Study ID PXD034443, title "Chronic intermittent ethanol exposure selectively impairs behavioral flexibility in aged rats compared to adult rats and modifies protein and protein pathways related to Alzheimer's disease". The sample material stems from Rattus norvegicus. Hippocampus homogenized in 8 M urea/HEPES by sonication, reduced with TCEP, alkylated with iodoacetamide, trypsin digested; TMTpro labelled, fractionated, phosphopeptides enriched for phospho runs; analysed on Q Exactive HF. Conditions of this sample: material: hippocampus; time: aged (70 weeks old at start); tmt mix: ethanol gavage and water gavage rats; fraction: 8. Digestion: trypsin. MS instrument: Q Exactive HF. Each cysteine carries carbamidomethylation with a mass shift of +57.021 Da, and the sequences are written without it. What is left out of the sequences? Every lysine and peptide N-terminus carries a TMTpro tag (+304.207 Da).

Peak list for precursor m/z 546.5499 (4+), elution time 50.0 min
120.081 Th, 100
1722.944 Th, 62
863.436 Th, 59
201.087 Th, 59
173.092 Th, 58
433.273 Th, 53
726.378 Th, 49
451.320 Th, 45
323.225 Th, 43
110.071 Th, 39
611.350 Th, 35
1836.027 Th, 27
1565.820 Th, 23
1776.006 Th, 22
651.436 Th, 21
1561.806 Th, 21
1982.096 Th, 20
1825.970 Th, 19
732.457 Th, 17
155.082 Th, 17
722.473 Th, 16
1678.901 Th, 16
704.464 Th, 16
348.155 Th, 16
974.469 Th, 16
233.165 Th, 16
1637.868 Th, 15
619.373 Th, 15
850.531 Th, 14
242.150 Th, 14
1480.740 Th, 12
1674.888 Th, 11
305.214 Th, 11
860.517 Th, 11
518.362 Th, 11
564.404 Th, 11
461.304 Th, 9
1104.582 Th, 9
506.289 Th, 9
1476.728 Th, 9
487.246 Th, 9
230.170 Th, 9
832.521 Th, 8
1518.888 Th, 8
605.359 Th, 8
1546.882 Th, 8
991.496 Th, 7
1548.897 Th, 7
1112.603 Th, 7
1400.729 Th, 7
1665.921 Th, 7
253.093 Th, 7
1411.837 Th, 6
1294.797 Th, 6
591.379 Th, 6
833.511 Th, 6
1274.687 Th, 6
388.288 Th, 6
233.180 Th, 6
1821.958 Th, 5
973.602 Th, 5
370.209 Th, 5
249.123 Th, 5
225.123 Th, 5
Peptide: AEFLGSGLLQHDCK
Probability correct: 99%
Mods: only the fixed ones | Chemical formula: C84[13C]14H157N21[15N]4O28S | Mass error: +0.1 ppm | Share of listed intensity explained: 34% | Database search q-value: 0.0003 | Organism: Rattus norvegicus
Fragment ions:
120.081 Th, 100 imm. F
1722.944 Th, 62 unknown
863.436 Th, 59 y4
201.087 Th, 59 unknown
173.092 Th, 58 unknown
433.273 Th, 53 unknown
726.378 Th, 49 y3
451.320 Th, 45 y1
323.225 Th, 43 unknown
110.071 Th, 39 imm. H
611.350 Th, 35 y2
1836.027 Th, 27 unknown
1565.820 Th, 23 unknown
1776.006 Th, 22 unknown
651.436 Th, 21 unknown
1561.806 Th, 21 unknown
1982.096 Th, 20 unknown
1825.970 Th, 19 unknown
732.457 Th, 17 unknown
155.082 Th, 17 unknown
722.473 Th, 16 unknown
1678.901 Th, 16 y12
704.464 Th, 16 unknown
348.155 Th, 16 unknown
974.469 Th, 16 y5-NH3
233.165 Th, 16 unknown
1637.868 Th, 15 unknown
619.373 Th, 15 unknown
850.531 Th, 14 unknown
242.150 Th, 14 unknown
1480.740 Th, 12 unknown
1674.888 Th, 11 unknown
305.214 Th, 11 tag ion
860.517 Th, 11 unknown
518.362 Th, 11 unknown
564.404 Th, 11 unknown
461.304 Th, 9 unknown
1104.582 Th, 9 y6
506.289 Th, 9 unknown
1476.728 Th, 9 unknown
487.246 Th, 9 y5-H2O++
230.170 Th, 9 unknown
832.521 Th, 8 unknown
1518.888 Th, 8 unknown
605.359 Th, 8 unknown
1546.882 Th, 8 unknown
991.496 Th, 7 y5
1548.897 Th, 7 unknown
1112.603 Th, 7 unknown
1400.729 Th, 7 y10-H2O
1665.921 Th, 7 unknown
253.093 Th, 7 unknown
1411.837 Th, 6 unknown
1294.797 Th, 6 unknown
591.379 Th, 6 unknown
833.511 Th, 6 unknown
1274.687 Th, 6 y8
388.288 Th, 6 unknown
233.180 Th, 6 unknown
1821.958 Th, 5 unknown
973.602 Th, 5 unknown
370.209 Th, 5 unknown
249.123 Th, 5 unknown
225.123 Th, 5 unknown